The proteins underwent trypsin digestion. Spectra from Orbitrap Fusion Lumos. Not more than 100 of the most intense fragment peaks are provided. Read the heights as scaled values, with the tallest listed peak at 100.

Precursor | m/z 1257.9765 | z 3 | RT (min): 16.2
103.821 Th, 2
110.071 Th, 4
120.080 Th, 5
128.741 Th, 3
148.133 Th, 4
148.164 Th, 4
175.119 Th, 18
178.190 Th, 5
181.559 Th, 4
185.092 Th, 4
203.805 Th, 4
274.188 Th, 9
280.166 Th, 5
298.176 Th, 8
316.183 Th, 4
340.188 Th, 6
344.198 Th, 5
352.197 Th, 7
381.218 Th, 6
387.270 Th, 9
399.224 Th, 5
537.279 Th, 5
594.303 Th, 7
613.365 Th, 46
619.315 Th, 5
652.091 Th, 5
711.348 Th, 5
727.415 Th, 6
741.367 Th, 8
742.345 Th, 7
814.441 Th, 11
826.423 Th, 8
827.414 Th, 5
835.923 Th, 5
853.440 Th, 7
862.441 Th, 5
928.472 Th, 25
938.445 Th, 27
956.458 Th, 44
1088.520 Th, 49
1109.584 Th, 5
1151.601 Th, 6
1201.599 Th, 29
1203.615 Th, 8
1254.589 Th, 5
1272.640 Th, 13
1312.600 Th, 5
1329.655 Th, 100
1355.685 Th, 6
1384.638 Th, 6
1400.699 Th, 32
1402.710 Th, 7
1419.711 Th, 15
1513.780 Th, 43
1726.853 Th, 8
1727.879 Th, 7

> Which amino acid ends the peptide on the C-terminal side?
R = arginine.

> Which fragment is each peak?
H immonium 110.07, F immonium 120.08, y1 175.12, int. PS 185.09, y2 274.19, int. PSL-H2O 280.17, int. PSL 298.18, int. PEL 340.19, b3 352.20, y3 387.27, int. PSLT 399.22, b5 537.28, b6 594.30, y5 613.37, y6 727.42, b7 741.37, y7 814.44, b16-H2O++ 826.42, b17-NH3++ 862.44, y8 928.47, b9-H2O 938.45, b9 956.46, y9 1088.52, y10 1201.60, y11 1272.64, y12 1329.66, y13 1400.70, y14 1513.78

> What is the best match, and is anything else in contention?
TLHGQGFSQPSLTTLTAFSAGGVLAGALC[+57.0215]NSNPELVR [very high, 99%]

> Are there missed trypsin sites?
Zero.

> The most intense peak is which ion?
m/z 1329.655 corresponds to y12, i.e. the last 12 residues (GALCNSNPELVR), charge 1+.